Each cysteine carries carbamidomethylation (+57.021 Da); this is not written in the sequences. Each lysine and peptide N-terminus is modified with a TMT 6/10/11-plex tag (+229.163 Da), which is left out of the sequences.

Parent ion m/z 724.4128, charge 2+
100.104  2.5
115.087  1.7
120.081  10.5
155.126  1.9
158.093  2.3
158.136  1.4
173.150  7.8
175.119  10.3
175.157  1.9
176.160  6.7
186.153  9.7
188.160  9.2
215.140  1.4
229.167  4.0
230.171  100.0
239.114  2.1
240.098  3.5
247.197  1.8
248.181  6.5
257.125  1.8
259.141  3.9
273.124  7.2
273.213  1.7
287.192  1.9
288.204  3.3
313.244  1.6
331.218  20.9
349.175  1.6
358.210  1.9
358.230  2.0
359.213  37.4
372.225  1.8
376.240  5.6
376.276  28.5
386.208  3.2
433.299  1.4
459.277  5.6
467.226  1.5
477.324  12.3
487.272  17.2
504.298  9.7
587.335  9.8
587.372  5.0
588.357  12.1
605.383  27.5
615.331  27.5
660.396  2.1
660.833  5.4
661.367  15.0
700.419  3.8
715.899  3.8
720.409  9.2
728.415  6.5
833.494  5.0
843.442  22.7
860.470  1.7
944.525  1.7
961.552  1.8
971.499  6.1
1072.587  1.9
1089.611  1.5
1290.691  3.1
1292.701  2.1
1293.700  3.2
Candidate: EQQIDQTK
Match confidence: 0.99
Modified residues: only the fixed ones
Theoretical neutral mass: 1446.8084 Da
Precursor error: +1.8 ppm
Explained intensity: 69%
Bond coverage: 7 of 7
From protein: Photosystem I reaction center subunit III (psaF, Q4G3B9)
Organism: Emiliania huxleyi
Order not shown by the fragments: none
Explained peaks:
230.171: cleaved tag
257.125: int QQ
331.218: a1+
359.213: b1+
376.276: y1+
459.277: a2+
477.324: y2+
487.272: b2+
587.335: a3+
587.372: y3-H2O+
588.357: y3-NH3+
605.383: y3+
615.331: b3+
700.419: a4+
715.899: parent-NH3++
720.409: y4+
728.415: b4+
833.494: y5+
843.442: b5+
944.525: y6-NH3+
961.552: y6+
971.499: b6+
1072.587: y7-NH3+
1089.611: y7+

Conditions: Sample source (organism): Emiliania huxleyi. Proteins were subjected to digestion with trypsin. Acquisition details: instrument Q Exactive HF, fragmentation HCD.